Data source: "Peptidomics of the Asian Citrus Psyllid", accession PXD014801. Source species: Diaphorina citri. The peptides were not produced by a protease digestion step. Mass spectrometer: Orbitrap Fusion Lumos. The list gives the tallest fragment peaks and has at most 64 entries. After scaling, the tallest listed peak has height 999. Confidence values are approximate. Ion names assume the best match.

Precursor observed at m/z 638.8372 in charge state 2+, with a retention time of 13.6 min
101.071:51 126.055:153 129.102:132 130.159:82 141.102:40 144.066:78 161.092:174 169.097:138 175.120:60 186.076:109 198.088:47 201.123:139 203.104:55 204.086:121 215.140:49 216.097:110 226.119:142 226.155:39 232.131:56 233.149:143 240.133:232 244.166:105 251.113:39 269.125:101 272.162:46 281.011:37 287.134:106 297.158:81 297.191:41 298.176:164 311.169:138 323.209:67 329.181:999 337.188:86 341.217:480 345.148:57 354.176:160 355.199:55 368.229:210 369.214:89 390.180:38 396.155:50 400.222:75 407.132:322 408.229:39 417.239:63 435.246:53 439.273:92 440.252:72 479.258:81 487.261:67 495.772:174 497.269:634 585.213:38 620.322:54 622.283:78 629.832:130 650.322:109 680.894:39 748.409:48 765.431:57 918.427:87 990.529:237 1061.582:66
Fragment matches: {"a1+": 101.071, "y1-H2O+": 129.102, "b2-H2O+": 198.088, "b2+": 216.097, "y2-H2O+": 226.155, "y2+": 244.166, "b3-H2O+": 269.125, "b3+": 287.134, "int APQ": 297.158, "y3-H2O+": 323.209, "y3+": 341.217, "int PQQ": 354.176, "y9-NH3++": 487.261, "y9++": 495.772, "b6-H2O+": 622.283, "p-H2O++": 629.832, "int PQQPAQ": 650.322, "y7-NH3+": 748.409, "y7+": 765.431, "b9-H2O+": 918.427, "y9+": 990.529, "y10+": 1061.582}
Ranked matches:
  QSAPQQPAQPPK - 90%
Mods: none | Molecular formula: C55H89N17O18 | Mass error: +2.1 ppm | Cleavages seen: 5 of 11 | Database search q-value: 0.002 | Protein match: Proteoglycan 4-like (LOC103524980, A0A3Q0INY9) | Position in protein: 237-248 | Organism: Diaphorina citri | Observed mass: 1275.660 Da | Residues the ladder does not order: Q1-S2, P4-Q5, Q6-Q9, P11-K12